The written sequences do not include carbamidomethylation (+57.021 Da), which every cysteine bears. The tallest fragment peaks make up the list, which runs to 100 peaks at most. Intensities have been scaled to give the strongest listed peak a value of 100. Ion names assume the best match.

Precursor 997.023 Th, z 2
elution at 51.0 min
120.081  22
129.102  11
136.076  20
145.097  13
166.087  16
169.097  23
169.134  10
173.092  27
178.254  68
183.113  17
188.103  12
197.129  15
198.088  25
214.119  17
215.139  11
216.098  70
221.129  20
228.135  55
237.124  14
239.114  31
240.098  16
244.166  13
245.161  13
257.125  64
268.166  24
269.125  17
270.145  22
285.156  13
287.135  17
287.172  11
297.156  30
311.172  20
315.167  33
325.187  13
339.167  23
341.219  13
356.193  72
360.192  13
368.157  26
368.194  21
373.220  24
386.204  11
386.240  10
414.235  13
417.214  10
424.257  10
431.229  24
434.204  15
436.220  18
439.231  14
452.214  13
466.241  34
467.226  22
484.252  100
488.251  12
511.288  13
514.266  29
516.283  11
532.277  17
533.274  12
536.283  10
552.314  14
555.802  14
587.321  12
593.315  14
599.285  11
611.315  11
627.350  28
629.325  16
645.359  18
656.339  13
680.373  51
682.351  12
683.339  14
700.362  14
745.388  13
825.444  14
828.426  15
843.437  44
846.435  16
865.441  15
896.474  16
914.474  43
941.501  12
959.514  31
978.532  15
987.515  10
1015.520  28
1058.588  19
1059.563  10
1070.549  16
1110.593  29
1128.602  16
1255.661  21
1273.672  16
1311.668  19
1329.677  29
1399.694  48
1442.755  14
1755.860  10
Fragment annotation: y1 +F = 166.087; y2 +A = 237.124; y4 +NT = 452.214; y9 = 865.441; y10 +I = 978.532; b3 +AGV = 228.135; b4 +Q = 356.193; b5 +Q = 484.252; b7 +PV = 680.373; b8 +Y = 843.437; b9 +A = 914.474; b10 +T = 1015.520; b11 +I = 1128.602; b14 +GSG = 1329.677; b15 +I = 1442.755; y4-H2O = 434.204; y5-H2O = 533.274; b4-NH3 = 339.167; b5-H2O = 466.241; b5-NH3 = 467.226; b11-H2O = 1110.593; b14-H2O = 1311.668; NTA-H2O internal = 269.125; GVQ internal = 285.156; NTA internal = 287.135; VNT-H2O internal = 297.156; VNT internal = 315.167; QPV internal = 325.187; PVY internal = 360.192; VNTA internal = 386.204; PVYA internal = 431.229; QPVY internal = 488.251; PVYAT internal = 532.277; PVYATI internal = 645.359; imm(F) = 120.081; imm(Y) = 136.076
Best match: AGVQQPVYATIGSGIVNTAF
Match confidence: very strong
Modified residues: none; Elemental formula: C90H141N23O28; Cleavages seen: 13 of 19; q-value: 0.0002; From protein: Solute carrier family 2, facilitated glucose transporter member 1 (SLC2A1, P11166); Species: Homo sapiens; Observed mass: 1992.031 Da; Order not shown by the fragments: A1-V3, P6-V7, G12-G14, N17-T18

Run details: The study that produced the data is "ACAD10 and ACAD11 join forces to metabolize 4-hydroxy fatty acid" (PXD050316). Origin (species): Homo sapiens. Sample details: material: cell lysate affinity pull-down; extract: anti-HA pull-down. The digesting enzyme was trypsin. Acquisition: HCD on Orbitrap Fusion Lumos.